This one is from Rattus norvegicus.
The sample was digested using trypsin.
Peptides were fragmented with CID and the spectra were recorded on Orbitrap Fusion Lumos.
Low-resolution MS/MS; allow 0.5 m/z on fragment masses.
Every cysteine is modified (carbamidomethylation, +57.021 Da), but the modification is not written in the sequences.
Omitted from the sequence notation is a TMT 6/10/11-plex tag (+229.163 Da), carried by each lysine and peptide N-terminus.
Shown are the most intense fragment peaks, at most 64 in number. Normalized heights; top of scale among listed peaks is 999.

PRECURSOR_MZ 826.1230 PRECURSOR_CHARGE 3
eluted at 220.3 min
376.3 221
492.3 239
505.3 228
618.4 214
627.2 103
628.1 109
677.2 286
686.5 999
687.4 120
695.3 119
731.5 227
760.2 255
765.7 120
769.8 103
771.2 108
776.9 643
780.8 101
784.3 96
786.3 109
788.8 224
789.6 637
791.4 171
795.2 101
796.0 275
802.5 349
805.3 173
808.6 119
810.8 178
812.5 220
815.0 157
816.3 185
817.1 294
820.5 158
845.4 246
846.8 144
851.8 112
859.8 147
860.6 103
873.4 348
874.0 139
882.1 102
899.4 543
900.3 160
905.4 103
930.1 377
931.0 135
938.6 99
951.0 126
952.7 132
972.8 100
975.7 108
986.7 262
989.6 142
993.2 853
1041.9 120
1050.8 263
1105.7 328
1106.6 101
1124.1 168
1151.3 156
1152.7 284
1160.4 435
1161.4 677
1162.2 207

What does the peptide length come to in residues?
The peptide is 14 residues long.

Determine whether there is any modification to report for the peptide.
Nope.

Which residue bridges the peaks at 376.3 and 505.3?
Gap: 129.0 | Match: glutamate (E) | Residue mass: 129.0

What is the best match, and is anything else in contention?
FDYEDKDFLNLIEK, 0.99

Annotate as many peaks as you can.
376.3 is y1 | 505.3 is y2 | 618.4 is y3 | 731.5 is y4 | 845.4 is y5 | 1105.7 is y7 | 789.6 is y9^2 | 993.2 is y12^2 | 492.3 is b2 | 784.3 is b4 | 899.4 is b5 | 686.5 is b7^2 | 760.2 is b8^2 | 816.3 is b9^2 | 873.4 is b10^2 | 930.1 is b11^2 | 986.7 is b12^2 | 820.5 is parent-18^3 | 900.3 is b5+i | 1106.6 is y7+i

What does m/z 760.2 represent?
That peak, m/z 760.2, is b8^2: the first 8 residues (FDYEDKDF), charge 2+.

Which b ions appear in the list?
b2, b4, b5, b7, b8, b9, b10, b11 and b12.

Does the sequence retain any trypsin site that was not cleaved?
1 left uncut: after K6.

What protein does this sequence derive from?
Cytochrome P450 2C13, male-specific (Cyp2c13, P20814), residues 187 to 200.